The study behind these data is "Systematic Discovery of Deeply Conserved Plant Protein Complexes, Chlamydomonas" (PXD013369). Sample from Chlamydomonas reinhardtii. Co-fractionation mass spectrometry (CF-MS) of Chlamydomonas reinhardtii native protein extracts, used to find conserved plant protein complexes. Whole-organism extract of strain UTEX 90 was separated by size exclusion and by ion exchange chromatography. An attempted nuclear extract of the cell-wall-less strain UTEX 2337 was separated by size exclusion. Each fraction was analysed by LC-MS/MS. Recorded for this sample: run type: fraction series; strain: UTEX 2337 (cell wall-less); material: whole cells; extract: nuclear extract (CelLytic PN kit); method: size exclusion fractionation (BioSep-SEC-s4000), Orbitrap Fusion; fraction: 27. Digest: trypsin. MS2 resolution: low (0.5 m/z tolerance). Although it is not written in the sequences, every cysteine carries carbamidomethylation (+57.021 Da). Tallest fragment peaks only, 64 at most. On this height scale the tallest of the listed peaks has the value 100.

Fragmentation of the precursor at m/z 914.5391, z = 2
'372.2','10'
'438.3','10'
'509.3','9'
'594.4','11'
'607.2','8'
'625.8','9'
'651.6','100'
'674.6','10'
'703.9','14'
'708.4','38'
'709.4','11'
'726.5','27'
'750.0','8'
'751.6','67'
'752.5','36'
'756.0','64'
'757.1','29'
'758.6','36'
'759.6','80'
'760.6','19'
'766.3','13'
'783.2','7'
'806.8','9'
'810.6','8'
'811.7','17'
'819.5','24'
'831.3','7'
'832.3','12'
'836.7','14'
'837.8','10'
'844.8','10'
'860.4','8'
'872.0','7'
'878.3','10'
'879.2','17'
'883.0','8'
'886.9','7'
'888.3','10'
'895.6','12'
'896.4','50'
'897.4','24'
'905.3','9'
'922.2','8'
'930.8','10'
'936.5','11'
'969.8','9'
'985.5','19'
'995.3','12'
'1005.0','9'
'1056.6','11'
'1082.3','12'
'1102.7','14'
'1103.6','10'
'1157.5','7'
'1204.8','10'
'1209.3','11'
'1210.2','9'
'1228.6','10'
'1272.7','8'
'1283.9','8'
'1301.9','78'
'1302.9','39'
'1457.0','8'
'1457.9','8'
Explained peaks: y4+ = 372.2 | y8+ = 708.4 | y9+ = 836.7 | y13+ = 1204.8 | y14+ = 1301.9 | y14++ = 651.6 | y19++ = 879.2 | b16+ = 1457.0 | y9-NH3+ = 819.5 | y14-H2O+ = 1283.9 | b5-H2O+ = 438.3 | b6-H2O+ = 509.3 | b12-H2O+ = 1102.7 | y8+ isotope = 709.4 | y14+ isotope = 1302.9 | b16+ isotope = 1457.9
Assignment: ALLASAPPASLKPPAAPGAK
P(correct): 0.90
Alternatives: none
Molecular formula: C84H142N22O23
Precursor mass error: +1.0 ppm
Source protein: Uncharacterized protein (CHLRE_06g278203v5, A0A2K3DP46)
Location: 846-865
Protein's organism: Chlamydomonas reinhardtii
Residues whose order the peaks leave open: L2-A6, P8-L11, P13-A16, P17-K20